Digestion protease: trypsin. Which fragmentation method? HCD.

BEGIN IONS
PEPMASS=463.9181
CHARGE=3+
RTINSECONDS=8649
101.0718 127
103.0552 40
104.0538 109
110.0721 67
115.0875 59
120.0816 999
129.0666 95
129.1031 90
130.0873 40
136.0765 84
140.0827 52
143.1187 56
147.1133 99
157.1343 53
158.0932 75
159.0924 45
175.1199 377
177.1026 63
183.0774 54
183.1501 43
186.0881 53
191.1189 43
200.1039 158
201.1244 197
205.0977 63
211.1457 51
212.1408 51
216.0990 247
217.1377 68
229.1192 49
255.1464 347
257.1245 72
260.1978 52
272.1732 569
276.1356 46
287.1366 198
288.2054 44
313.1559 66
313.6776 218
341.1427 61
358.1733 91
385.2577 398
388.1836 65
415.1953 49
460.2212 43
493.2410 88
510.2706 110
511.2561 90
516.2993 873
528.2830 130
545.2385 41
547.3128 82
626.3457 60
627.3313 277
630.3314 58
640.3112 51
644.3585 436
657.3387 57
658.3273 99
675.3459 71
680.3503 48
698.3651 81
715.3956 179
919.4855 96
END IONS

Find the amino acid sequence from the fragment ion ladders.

The 3+ precursor at m/z 463.9181 corresponds to a neutral mass of 1388.732 Da.

Series: y; read from: C-terminus; start: water plus a proton (19.018):
y1 175.1199: +156.1021 = R
y2 272.1732: +97.0533 = P
y3 385.2577: +113.0845 = L/I
y4 516.2993: +131.0416 = M
y5 644.3585: +128.0592 = Q
y6 715.3956: +71.0371 = A
y8 919.4855: +204.0899 = perhaps F + G (order unknown)
Step from the last y ion to MH+: 470.25 = residues not identified by this step

With a proton (1.007) as the starting point, the b ladder from the N-terminus reads:
b2 216.0990: +215.0917 = perhaps N + T, or Q + S (order unknown)
b3 287.1366: +71.0376 = A
b4 358.1733: +71.0367 = A
b6 528.2830: +170.1097 = perhaps A + V, or G + L/I (order unknown)
b7 675.3459: +147.0629 = F

The complement of y 919.4855 lies 113.09 from b 358.1733: L/I
The complement of y 919.4855 lies 57.02 from b 528.2830: G

Together the steps give <215.0917>AALGFAQMLPR, with each open stretch written as its mass. Leu and Ile weigh the same, so both are written L.

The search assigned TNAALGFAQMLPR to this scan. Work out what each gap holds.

TN weighs 215.091, for the gap of 215.0917.
The peptide's calculated mass is 1388.723 Da.

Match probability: 0.99
Identified fragments:
* 175.12 = y1
* 272.17 = y2
* 385.26 = y3
* 516.30 = y4
* 644.36 = y5
* 715.40 = y6
* 919.49 = y8
* 216.10 = b2
* 287.14 = b3
* 358.17 = b4
* 528.28 = b6
* 675.35 = b7
* 158.09 = y1-NH3
* 255.15 = y2-NH3
* 627.33 = y5-NH3
* 698.37 = y6-NH3
* 510.27 = b6-H2O
* 511.26 = b6-NH3
* 657.34 = b7-H2O
* 658.33 = b7-NH3
* 177.10 = internal GF-CO
* 183.15 = internal LP-CO
* 186.09 = internal NA
* 200.10 = internal AQ
* 205.10 = internal GF
* 211.15 = internal LP
* 257.12 = internal NAA
* 276.14 = internal GFA
* 101.07 = immonium Q
* 104.05 = immonium M
* 120.08 = immonium F